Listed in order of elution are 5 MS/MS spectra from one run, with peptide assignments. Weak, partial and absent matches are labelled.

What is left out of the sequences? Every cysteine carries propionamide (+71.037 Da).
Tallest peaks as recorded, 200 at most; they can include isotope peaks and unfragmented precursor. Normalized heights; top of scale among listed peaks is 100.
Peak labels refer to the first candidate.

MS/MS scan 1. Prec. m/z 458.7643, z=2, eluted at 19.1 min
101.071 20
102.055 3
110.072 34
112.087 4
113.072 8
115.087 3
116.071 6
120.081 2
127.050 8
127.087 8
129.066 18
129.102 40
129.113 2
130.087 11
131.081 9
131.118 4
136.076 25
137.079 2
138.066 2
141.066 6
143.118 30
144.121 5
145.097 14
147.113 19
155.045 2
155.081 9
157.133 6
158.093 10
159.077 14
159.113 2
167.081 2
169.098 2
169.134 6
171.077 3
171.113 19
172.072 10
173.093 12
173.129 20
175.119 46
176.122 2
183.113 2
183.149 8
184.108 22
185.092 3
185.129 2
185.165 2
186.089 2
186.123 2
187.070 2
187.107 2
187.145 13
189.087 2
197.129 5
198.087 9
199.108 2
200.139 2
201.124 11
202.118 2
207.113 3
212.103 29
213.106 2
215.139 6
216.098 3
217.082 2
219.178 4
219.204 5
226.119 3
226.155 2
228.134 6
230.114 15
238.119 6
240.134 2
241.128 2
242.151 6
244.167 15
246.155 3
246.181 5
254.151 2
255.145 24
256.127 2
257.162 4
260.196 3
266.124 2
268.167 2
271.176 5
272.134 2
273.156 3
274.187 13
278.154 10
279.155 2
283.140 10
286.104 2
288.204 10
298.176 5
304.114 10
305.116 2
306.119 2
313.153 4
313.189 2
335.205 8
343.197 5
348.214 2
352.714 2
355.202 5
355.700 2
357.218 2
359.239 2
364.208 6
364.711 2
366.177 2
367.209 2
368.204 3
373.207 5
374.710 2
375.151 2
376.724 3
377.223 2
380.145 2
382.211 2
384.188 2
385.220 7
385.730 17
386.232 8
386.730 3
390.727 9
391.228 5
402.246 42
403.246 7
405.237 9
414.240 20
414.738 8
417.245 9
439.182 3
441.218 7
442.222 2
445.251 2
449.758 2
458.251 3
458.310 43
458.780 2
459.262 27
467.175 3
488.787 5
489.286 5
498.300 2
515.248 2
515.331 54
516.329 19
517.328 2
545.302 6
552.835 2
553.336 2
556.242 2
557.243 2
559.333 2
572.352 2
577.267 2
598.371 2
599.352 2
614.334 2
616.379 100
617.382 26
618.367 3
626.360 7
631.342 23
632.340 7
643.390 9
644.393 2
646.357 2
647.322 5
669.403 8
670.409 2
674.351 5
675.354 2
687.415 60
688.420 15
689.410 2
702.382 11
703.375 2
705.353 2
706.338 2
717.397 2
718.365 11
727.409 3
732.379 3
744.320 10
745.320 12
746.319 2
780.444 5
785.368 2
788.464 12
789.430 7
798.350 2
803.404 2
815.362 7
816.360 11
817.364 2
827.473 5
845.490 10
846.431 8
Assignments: no assignments
Proposed peptides: no reliable match

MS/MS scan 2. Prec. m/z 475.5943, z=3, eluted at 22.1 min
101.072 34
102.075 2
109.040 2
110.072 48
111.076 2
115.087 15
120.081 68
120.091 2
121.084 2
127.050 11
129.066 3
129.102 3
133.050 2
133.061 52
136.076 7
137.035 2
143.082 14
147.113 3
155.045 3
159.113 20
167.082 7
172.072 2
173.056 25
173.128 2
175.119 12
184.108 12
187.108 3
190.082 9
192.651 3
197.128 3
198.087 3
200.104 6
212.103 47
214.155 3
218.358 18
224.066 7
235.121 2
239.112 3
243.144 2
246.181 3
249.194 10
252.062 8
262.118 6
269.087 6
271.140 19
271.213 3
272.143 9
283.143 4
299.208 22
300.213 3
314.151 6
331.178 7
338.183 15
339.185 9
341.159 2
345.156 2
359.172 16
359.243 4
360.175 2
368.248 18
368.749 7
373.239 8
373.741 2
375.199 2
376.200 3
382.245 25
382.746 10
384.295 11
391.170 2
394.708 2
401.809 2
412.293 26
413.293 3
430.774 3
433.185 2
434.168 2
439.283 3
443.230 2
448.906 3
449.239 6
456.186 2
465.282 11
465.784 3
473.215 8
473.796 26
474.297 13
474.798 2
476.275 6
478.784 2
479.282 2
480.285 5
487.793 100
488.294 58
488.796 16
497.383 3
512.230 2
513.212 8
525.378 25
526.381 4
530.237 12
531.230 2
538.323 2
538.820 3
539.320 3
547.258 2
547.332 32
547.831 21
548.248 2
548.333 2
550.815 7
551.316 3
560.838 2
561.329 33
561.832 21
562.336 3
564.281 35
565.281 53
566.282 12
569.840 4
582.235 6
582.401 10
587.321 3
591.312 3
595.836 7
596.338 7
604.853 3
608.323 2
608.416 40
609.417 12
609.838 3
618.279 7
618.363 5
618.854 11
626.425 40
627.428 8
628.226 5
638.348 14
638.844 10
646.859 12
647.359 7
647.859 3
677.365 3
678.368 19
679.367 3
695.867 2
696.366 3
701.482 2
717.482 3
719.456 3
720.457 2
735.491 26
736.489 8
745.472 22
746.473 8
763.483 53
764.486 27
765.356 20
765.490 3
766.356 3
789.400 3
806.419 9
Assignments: no assignments
Proposed peptides: unknown

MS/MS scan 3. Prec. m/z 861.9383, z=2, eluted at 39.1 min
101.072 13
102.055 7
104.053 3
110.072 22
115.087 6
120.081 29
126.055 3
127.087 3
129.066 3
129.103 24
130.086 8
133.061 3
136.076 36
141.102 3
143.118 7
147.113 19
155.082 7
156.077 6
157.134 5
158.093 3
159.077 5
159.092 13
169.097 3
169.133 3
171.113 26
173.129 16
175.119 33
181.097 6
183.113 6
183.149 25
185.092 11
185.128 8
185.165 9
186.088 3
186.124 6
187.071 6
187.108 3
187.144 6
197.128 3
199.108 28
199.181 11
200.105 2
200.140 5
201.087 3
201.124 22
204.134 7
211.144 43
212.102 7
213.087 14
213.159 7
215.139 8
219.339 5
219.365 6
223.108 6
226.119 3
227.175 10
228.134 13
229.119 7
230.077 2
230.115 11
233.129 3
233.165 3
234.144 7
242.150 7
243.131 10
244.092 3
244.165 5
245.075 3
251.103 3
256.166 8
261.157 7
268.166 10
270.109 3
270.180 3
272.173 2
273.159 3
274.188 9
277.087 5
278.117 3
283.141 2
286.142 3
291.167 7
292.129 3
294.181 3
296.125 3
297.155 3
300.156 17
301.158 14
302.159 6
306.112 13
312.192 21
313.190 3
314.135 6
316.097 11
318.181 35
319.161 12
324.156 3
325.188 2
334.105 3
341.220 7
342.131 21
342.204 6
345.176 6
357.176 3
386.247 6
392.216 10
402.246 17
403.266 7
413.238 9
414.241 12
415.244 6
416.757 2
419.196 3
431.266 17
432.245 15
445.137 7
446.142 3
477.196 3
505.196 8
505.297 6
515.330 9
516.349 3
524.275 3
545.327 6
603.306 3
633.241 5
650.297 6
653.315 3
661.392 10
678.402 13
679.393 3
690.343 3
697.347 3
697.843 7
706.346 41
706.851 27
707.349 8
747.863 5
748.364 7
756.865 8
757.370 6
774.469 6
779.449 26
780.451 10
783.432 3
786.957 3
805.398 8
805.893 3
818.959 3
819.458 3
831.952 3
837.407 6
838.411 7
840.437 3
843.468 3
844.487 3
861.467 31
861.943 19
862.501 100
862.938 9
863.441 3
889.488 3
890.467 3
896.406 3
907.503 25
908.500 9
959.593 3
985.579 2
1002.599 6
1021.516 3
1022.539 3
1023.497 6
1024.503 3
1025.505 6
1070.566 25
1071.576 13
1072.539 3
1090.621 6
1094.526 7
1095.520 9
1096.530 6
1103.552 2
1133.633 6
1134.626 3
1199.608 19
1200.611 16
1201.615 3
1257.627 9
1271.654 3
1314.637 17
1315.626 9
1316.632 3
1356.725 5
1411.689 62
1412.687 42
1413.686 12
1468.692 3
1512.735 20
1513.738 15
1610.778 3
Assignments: no assignments
Proposed peptides: no confident match

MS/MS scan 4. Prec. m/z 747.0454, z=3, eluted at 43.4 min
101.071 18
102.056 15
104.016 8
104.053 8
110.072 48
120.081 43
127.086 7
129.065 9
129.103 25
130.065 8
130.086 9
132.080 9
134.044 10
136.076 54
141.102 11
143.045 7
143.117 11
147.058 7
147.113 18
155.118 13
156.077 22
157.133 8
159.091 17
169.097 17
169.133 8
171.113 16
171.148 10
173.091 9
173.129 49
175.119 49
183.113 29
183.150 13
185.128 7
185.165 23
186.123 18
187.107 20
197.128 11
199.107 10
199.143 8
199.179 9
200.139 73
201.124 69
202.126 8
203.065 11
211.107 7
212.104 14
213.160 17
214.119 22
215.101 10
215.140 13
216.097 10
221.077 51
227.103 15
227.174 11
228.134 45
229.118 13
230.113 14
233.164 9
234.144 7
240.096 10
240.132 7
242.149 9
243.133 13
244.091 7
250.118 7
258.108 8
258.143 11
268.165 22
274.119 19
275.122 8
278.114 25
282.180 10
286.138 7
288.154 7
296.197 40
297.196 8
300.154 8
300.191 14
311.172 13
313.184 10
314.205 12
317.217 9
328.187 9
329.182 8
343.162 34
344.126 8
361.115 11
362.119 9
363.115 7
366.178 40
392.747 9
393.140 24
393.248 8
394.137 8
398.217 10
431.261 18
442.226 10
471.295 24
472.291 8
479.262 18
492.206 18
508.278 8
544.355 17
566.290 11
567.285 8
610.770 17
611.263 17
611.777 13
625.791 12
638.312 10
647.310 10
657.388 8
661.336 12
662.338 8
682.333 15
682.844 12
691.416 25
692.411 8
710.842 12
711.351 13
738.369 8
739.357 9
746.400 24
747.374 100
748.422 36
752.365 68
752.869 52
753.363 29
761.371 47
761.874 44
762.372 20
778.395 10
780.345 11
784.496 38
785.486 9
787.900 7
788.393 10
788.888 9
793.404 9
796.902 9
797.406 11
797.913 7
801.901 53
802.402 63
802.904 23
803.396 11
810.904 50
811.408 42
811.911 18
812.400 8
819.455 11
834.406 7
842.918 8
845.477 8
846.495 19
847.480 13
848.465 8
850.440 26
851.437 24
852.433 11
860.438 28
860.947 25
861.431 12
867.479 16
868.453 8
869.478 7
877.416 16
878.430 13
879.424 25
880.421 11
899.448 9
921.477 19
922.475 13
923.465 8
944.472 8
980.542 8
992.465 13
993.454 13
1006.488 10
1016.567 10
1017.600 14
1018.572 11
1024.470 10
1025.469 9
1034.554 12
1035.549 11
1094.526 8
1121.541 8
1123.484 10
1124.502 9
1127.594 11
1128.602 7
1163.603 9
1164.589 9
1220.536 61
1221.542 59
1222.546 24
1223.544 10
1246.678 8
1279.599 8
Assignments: y1 = 134.044; y2 = 221.077; y8 = 819.455; b2 = 229.118; b3 = 366.178; b4 = 479.262; b4++ = 240.132; b5 = 566.290; b9 = 1024.470; b10 = 1121.541; b11++ = 625.791; b12++ = 682.333; b13++ = 710.842; b14++ = 761.371; b15++ = 810.904; b16++ = 860.438; y2-H2O = 203.065; b2-H2O = 211.107; b9-H2O = 1006.488; b14-H2O++ = 752.365; b15-H2O++ = 801.901; b18-H2O++ = 944.472; a2 = 201.124; internal GTV = 258.143; internal TVV-H2O = 282.180; internal ISS = 288.154; internal EIG = 300.154; internal TVV = 300.191; immonium E = 102.056; immonium H = 110.072; immonium F = 120.081; a2 isotope = 202.126; b14-H2O++ isotope = 752.869; b14++ isotope = 761.874; b14++ 2nd isotope = 762.372; b15-H2O++ isotope = 802.402; b15-H2O++ 2nd isotope = 802.904; b15++ isotope = 811.408; b15++ 2nd isotope = 811.911; b16++ isotope = 860.947; b9 isotope = 1025.469
Proposed peptides: {"LDHISSFSHPEIGTVVVSLSD": "almost certain, 99%"}
Calculated monoisotopic mass: 2238.1168 Da | Precursor mass error: -1.1 ppm | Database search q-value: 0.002

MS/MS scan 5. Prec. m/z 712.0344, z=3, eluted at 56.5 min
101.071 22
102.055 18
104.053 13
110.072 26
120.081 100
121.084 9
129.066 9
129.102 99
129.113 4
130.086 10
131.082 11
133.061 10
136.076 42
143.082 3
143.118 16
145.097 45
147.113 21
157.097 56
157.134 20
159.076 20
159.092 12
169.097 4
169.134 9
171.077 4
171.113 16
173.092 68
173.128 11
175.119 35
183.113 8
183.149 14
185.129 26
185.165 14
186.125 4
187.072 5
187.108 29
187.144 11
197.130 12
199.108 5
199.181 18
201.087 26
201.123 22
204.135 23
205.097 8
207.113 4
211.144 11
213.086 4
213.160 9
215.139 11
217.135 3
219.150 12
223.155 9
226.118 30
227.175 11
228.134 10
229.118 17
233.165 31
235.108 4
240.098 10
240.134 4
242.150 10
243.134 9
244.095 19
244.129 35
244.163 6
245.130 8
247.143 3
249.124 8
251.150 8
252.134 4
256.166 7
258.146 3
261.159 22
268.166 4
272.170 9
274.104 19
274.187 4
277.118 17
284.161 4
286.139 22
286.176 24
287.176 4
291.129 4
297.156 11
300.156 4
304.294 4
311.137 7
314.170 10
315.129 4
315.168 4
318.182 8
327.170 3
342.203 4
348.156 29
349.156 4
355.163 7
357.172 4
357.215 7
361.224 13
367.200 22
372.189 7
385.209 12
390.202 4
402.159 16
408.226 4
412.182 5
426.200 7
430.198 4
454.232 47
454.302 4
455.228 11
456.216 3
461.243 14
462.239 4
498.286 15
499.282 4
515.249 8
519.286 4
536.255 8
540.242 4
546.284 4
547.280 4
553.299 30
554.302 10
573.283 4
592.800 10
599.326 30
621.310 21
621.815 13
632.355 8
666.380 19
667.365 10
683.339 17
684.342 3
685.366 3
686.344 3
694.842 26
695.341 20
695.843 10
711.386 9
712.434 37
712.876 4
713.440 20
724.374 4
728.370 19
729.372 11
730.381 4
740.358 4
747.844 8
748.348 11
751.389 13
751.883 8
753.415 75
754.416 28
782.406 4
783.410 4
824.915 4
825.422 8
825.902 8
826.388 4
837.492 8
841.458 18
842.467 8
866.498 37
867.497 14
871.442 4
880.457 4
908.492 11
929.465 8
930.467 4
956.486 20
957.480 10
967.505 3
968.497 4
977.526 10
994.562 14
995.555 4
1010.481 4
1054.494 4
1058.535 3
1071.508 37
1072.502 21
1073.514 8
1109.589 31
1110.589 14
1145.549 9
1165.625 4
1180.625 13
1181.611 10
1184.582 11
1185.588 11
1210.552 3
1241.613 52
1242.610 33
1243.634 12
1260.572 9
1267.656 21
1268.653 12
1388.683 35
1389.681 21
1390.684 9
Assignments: no assignments
Proposed peptides: not identified

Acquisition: For digestion, trypsin was used. The instrument was Q Exactive.